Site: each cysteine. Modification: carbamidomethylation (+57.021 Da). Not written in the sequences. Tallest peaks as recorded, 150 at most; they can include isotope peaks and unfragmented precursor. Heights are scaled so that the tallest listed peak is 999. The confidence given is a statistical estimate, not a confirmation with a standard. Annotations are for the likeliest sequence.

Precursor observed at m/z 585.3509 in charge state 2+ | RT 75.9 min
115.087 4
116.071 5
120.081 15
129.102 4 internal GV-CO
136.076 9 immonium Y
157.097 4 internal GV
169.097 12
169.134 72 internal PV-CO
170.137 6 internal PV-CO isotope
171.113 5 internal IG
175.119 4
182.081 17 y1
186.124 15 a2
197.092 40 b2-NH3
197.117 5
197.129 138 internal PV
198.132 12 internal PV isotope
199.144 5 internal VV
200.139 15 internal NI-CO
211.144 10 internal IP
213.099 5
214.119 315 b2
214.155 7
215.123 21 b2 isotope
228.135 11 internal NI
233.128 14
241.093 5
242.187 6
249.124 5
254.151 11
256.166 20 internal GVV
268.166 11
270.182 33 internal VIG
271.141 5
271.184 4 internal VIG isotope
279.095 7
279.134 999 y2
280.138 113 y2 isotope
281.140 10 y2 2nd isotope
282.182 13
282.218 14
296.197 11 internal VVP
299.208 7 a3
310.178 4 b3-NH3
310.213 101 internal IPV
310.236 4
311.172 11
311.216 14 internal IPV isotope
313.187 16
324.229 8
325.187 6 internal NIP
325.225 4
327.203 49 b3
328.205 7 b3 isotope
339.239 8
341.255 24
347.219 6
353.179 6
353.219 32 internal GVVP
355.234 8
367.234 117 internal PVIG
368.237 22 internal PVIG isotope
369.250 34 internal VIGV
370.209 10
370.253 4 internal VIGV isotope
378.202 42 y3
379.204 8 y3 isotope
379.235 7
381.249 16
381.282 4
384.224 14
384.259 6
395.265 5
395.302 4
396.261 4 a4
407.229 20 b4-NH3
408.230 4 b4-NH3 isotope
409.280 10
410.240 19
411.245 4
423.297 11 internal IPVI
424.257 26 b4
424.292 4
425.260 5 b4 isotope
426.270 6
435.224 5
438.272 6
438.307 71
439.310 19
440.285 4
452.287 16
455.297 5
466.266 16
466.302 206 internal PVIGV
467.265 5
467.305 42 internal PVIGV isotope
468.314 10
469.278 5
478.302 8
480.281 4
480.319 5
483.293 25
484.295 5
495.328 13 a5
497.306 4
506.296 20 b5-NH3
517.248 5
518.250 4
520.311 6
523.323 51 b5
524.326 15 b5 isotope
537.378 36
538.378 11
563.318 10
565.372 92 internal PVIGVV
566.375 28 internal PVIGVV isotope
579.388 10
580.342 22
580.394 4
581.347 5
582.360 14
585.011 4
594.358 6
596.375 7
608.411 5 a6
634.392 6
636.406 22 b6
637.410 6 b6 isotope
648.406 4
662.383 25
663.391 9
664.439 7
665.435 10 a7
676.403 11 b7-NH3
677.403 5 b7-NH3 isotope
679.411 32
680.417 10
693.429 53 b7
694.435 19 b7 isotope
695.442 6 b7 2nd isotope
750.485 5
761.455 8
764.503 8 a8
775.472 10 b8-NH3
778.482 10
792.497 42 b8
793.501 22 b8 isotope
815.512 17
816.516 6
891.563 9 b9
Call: VNIPVIGVVPY - 99%
Monoisotopic mass: 1168.6856 Da
Explained intensity: 79%
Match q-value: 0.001
Source protein: Cobyric acid synthase (cobQ, A0A857DH41)
Observed mass: 1168.687 Da
Peptide ends: one end was not made by the enzyme
Stretches of unproven order: V1-N2

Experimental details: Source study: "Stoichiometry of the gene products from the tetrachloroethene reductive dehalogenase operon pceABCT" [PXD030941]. The sample was obtained from Dehalobacter restrictus. Peptides were generated by digestion with trypsin. Note that the data were acquired on Orbitrap Exploris 480 with HCD fragmentation.